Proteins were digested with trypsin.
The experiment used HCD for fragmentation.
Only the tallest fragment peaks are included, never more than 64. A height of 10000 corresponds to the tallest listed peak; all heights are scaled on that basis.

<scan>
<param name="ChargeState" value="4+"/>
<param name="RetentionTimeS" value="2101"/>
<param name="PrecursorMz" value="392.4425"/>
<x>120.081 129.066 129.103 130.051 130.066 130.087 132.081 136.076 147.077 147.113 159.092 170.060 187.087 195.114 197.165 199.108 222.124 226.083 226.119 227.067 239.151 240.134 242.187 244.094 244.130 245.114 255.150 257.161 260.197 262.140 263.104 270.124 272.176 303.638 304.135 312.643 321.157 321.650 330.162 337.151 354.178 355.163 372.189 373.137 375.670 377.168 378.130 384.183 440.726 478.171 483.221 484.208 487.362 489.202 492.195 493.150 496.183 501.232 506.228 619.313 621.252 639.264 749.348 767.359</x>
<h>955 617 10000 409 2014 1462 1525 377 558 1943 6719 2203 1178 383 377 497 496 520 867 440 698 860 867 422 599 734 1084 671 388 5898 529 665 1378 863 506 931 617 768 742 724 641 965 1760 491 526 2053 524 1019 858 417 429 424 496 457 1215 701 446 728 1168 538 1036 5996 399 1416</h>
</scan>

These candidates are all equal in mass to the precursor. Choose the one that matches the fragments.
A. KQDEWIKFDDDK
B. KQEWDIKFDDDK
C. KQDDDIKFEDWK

Selected: A, KQDEWIKFDDDK. Series b and y, matched ions: 11 for A, 9 for B and 3 for C.

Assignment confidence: 99%
Identified fragments:
120.081: immonium F
129.103: y1-H2O
130.087: y1-NH3
147.113: y1
159.092: immonium W
239.151: b2-H2O
240.134: b2-NH3
242.187: internal-IK
244.094: internal-QD
244.130: y2-H2O
245.114: y2-NH3
257.161: b2
262.140: y2
263.104: internal-FD
354.178: b3-H2O
355.163: b3-NH3
372.189: b3
373.137: internal-QDE
375.670: y6-NH3++
377.168: y3
378.130: internal-FDD
384.183: y6++
440.726: y7++
483.221: b4-H2O
484.208: b4-NH3
492.195: y4
501.232: b4
506.228: internal-KFDD
621.252: y5-H2O
639.264: y5
749.348: y6-H2O
767.359: y6